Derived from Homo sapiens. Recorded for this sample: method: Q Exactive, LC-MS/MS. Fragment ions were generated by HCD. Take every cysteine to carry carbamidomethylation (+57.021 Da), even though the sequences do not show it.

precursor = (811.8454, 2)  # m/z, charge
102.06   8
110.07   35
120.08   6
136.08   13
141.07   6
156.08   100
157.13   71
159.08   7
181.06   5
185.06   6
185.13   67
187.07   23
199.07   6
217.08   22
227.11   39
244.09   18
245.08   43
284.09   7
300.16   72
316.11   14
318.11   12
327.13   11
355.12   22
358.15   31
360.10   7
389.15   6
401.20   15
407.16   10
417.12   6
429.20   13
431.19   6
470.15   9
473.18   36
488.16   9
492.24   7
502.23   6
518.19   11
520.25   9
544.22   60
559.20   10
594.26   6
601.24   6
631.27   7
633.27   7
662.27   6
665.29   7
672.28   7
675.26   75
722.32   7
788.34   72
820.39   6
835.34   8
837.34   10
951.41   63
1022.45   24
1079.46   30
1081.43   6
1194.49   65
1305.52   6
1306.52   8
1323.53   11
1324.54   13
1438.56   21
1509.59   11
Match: IADEN[+0.9840]GAYLMADMAH, probability 99%
Modifications: deamidation on N5 | Elemental formula: C68H103N17O25S2 | Calculated mass: 1621.6752 Da | Error: +0.6 ppm | Matched intensity: 85% | Protein match: Serine hydroxymethyltransferase, cytosolic (SHMT1, P34896) | Residues: 217-231 | Protein's organism: Homo sapiens | Neutral mass: 1621.676 Da | Order not shown by the fragments: none
Annotation:
* 156.08 = y1 +H
* 227.11 = y2 +A
* 358.15 = y3 +M
* 473.18 = y4 +D
* 675.26 = y6 +MA
* 788.34 = y7 +L
* 951.41 = y8 +Y
* 1022.45 = y9 +A
* 1194.49 = y11 +N[+0.9840]G
* 1323.53 = y12 +E
* 662.27 = y12 2+
* 1438.56 = y13 +D
* 1509.59 = y14 +A
* 185.13 = b2 +IA
* 300.16 = b3 +D
* 429.20 = b4 +E
* 544.22 = b5 +N[+0.9840]
* 601.24 = b6 +G
* 672.28 = b7 +A
* 835.34 = b8 +Y
* 1079.46 = b10 +LM
* 1305.52 = y12-H2O
* 1306.52 = y12-NH3
* 157.13 = a2
* 401.20 = a4
* 159.08 = int AD-CO
* 187.07 = int AD
* 217.08 = int DE-CO
* 244.09 = int N[+0.9840]GA
* 245.08 = int DE
* 316.11 = int ADE
* 318.11 = int MAD
* 360.10 = int DEN[+0.9840]
* 389.15 = int ADMA
* 407.16 = int N[+0.9840]GAY
* 417.12 = int DEN[+0.9840]G
* 431.19 = int LMAD
* 102.06 = E immonium
* 110.07 = H immonium
* 136.08 = Y immonium